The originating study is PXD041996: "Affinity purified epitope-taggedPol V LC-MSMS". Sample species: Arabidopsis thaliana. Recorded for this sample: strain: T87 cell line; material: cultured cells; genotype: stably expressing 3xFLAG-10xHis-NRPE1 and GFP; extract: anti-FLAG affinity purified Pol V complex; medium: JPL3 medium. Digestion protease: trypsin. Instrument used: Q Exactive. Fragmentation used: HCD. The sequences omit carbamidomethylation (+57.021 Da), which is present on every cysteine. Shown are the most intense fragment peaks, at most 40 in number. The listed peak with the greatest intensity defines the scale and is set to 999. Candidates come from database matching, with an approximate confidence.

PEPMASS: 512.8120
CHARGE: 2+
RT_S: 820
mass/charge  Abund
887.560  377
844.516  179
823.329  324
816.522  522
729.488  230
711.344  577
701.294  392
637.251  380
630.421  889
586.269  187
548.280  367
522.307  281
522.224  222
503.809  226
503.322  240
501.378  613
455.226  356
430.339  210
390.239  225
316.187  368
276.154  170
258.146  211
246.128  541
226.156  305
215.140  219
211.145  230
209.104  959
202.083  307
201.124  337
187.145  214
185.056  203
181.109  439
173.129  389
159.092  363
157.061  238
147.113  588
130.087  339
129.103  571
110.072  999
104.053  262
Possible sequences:
  HATLVLGSVK, 99%
Elemental formula: C46H81N13O13 | Monoisotopic mass: 1023.6077 Da | Precursor mass error: +1.7 ppm | Explained intensity: 42% | Bonds covered: 5 of 9
Explained peaks: 110.072 immonium H | 209.104 b2+ | 147.113 y1+ | 129.103 y1-H2O+ | 816.522 y8+ | 181.109 a2+ | 887.560 y9+ | 316.187 y3-NH3+ | 130.087 y1-NH3+ | 522.307 b5+ | 503.322 y5+ | 503.809 prec-H2O++ | 390.239 y4+ | 258.146 int(LGS)